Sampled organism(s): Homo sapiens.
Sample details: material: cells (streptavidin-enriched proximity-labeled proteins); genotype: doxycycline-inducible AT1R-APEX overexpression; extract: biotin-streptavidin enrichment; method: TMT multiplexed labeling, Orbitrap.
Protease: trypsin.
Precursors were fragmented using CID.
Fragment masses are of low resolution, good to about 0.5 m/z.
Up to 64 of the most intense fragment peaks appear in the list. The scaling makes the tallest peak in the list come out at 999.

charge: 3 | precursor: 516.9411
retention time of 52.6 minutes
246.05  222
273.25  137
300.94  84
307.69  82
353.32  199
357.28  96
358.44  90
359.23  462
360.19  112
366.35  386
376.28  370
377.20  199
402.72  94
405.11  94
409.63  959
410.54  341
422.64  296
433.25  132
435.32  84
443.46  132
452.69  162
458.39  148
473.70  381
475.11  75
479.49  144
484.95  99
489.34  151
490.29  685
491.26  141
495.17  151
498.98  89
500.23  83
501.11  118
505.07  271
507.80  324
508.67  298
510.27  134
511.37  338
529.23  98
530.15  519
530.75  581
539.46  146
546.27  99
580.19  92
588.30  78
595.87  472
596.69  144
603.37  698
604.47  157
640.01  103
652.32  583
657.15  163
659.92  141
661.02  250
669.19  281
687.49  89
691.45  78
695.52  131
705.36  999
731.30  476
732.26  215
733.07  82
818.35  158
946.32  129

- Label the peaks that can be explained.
  705.36 (b(4)), 409.63 (b(5)++), 603.37 (y(5)), 490.29 (y(4)), 652.32 (b(9)++), 530.75 (b(7)++), 731.30 (y(6)), 595.87 (y(10)++ or b(8)++), 359.23 (y(3) or b(1)), 366.35 (y(6)++), 473.70 (b(6)++), 732.26 (y(6) 13C), 818.35 (b(5)), 604.47 (y(5) 13C), 458.39 (y(8)++), 491.26 (y(4) 13C)

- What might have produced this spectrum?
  {"[TMT6plex]-EDC[Carbamidomethyl]ALQLMLAR": "99%"}

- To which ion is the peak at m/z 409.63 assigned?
  m/z 409.63 is due to b(5)++, that is, the first 5 residues (EDCAL), charge 2+.